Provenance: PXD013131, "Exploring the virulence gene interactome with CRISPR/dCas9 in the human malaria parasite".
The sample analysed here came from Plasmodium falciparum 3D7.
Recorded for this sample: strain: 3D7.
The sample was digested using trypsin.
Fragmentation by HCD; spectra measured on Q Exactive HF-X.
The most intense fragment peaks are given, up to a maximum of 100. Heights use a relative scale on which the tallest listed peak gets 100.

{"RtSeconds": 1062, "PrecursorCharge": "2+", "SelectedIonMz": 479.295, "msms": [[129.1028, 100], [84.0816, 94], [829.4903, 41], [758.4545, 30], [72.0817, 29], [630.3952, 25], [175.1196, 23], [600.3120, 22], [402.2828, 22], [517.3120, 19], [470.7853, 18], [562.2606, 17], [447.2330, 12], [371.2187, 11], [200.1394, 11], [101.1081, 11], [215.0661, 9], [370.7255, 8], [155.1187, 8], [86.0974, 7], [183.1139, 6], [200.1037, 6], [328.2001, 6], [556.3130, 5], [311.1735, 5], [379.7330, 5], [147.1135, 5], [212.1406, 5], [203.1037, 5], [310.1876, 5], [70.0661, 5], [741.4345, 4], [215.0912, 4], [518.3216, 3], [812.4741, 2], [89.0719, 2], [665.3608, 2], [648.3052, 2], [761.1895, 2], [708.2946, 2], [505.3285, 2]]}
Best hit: KAQLDKVR, probability 0.99
Mods: none
Monoisotopic mass: 956.5767 Da
Bonds covered: 6 of 7
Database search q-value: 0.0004
Protein match: High mobility group protein B2 (PF3D7_0817900, Q8IB14)
Protein positions: 78-85
Protein's organism: Plasmodium falciparum
Precursor neutral mass: 956.575 Da
Residues whose order the peaks leave open: K6-V7
Matched peaks:
175.1196	y1
402.2828	y3
517.3120	y4
630.3952	y5
758.4545	y6
379.7330	y6 2+
829.4903	y7
200.1394	b2
328.2001	b3
556.3130	b5
741.4345	y6-NH3
370.7255	y6-H2O 2+
371.2187	y6-NH3 2+
812.4741	y7-NH3
183.1139	b2-NH3
310.1876	b3-H2O
311.1735	b3-NH3
212.1406	b4-H2O 2+
101.1081	a1
470.7853	precursor-NH3 2+
200.1037	int AQ
72.0817	immonium V
84.0816	immonium K-NH3
86.0974	immonium L/I